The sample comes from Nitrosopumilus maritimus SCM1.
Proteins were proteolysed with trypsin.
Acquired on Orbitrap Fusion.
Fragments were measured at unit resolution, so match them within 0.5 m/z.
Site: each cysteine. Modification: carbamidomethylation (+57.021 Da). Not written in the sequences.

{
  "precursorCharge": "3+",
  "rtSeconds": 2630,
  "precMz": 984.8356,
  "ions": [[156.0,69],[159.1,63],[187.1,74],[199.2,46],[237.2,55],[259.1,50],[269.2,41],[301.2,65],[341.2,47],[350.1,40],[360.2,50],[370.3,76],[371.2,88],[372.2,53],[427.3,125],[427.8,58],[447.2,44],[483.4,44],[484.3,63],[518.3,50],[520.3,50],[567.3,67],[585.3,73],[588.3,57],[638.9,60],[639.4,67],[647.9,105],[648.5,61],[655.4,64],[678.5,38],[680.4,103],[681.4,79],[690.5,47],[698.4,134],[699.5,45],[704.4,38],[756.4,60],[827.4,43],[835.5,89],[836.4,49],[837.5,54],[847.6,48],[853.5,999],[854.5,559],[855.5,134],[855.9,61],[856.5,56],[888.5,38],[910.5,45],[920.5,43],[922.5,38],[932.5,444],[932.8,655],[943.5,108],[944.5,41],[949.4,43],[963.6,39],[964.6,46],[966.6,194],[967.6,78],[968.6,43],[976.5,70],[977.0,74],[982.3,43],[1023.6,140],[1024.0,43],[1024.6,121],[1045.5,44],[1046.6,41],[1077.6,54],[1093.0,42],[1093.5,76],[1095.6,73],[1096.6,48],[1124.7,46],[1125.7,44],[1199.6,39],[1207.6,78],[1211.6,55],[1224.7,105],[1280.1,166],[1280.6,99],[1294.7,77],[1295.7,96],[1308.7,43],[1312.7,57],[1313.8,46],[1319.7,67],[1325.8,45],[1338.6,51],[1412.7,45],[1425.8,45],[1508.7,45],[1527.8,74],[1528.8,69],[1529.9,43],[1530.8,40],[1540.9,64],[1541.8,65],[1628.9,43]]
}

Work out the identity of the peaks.
269.2 = y2; 370.3 = y3; 483.4 = y4; 655.4 = y6; 756.4 = y7; 966.6 = y9; 1095.6 = y10; 1224.7 = y11; 1325.8 = y12; 1412.7 = y13; 1527.8 = y14; 187.1 = b2; 910.5 = b9; 1023.6 = b10; 1124.7 = b11; 1211.6 = b12; 1312.7 = b13; 1425.8 = b14; 1540.9 = b15; 1077.6 = y10-18; 1294.7 = b13-18; 1295.7 = b13-17; 647.9 = b13-18^2+; 427.3 = b8^2+ or y8^2+; 835.5 = b8-18 or y8-18; 853.5 = y8 or b8; 967.6 = y9 13C; 1313.8 = b13 13C; 1528.8 = y14 13C; 1541.8 = b15 13C

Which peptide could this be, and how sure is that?
SVFPIHATGITSTIDSTEELPTGDLTIH
Est. probability: 99%

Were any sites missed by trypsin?
No missed sites.